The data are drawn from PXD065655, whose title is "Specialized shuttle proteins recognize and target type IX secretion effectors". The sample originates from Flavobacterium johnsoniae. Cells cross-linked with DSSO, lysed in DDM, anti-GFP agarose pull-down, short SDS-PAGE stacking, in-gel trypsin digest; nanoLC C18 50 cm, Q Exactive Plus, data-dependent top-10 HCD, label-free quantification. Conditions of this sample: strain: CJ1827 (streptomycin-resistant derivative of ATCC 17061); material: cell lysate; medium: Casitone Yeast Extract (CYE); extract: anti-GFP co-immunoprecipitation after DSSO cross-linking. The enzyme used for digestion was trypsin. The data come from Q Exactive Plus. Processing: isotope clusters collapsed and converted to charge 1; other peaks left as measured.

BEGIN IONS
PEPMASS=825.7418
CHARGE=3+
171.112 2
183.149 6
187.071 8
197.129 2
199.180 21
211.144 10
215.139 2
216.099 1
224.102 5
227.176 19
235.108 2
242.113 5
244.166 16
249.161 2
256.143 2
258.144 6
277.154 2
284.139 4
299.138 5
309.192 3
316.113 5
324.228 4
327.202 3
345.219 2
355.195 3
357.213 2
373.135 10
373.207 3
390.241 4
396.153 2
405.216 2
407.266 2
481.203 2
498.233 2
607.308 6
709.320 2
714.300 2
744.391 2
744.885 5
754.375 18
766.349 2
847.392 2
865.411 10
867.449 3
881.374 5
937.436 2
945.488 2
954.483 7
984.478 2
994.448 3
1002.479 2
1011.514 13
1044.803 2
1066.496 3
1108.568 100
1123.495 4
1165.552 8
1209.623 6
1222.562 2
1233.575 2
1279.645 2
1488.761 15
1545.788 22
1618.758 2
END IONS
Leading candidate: ILYYSFTNYTTPGSIFSFEPK (confidence 0.99)
Modified residues: none; Elemental formula: C120H167N23O34; Precursor error: -0.4 ppm; Intensity explained: 61%; Protein: prolyl oligopeptidase (SAMN05444388_101632, A0A1M5GZK3); Order taken from the database: Y4-N8, S17-F18, P20-K21
Explained peaks:
199.180 → a2
216.099 → internal TN
224.102 → internal PGS-H2O
227.176 → b2
235.108 → internal SF
242.113 → internal PGS
244.166 → y2
249.161 → internal LY-CO
258.144 → internal GSI
277.154 → internal LY
355.195 → y3-H2O
373.207 → y3
390.241 → b3
405.216 → internal GSIF
607.308 → y5
754.375 → y6
867.449 → y7
954.483 → y8
984.478 → b8-H2O
1002.479 → b8
1011.514 → y9
1108.568 → y10
1165.552 → b9
1209.623 → y11